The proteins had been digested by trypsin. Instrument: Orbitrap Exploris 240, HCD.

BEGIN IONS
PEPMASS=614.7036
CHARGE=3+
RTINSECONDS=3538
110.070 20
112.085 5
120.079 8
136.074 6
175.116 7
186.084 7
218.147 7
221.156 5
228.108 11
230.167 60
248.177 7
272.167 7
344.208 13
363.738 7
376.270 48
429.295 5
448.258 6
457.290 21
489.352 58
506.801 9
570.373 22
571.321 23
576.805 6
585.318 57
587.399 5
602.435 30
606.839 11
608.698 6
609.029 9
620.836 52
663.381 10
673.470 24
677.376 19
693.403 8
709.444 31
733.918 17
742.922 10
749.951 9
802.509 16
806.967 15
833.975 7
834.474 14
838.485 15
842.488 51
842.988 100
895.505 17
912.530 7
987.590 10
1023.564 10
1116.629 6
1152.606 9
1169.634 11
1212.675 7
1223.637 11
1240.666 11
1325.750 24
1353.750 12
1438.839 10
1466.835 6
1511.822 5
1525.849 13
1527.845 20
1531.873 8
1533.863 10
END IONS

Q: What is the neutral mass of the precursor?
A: The calculation (m/z − 1.00728) × 3 returns 1841.089 Da.

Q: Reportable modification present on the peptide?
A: Yes, as follows: a TMT 6/10/11-plex tag on the N-terminus and a TMT 6/10/11-plex tag on K12.

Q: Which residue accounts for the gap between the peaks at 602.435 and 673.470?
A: The difference is 71.035, which corresponds to alanine (A), residue mass 71.037.

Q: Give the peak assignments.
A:
230.167: whole tag
489.352: y2
585.318: b8 2+
620.836: b9 2+
376.270: y1
709.444: b4-NH3
602.435: y3
1325.750: a10
673.470: y4
570.373: b3
457.290: b2
677.376: b10 2+
895.505: b6-NH3
733.918: b11 2+
802.509: y5
838.485: b5-NH3
344.208: b1
1353.750: b10
1240.666: b9
1223.637: b9-NH3
1169.634: b8
1023.564: b7-NH3
1438.839: a11
987.590: y7
609.029: precursor-NH3 3+
749.951: y11 2+
1152.606: b8-NH3
693.403: y10 2+
912.530: b6
363.738: b4 2+
186.084: internal GQ
1212.675: a9
608.698: precursor-H2O 3+
576.805: b8-NH3 2+
1466.835: b11
1116.629: y8
448.258: b6-NH3 2+
429.295: a2
112.085: imm R-NH3

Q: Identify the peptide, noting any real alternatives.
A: [+229.1629]-NILREGQEAILK[+229.1629] - 0.99

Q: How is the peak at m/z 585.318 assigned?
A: m/z 585.318 is labelled b8 2+, which refers to the first 8 residues (NILREGQE), charge 2+.

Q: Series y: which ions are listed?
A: y1, y2, y3, y4, y5, y7, y8, y10 and y11.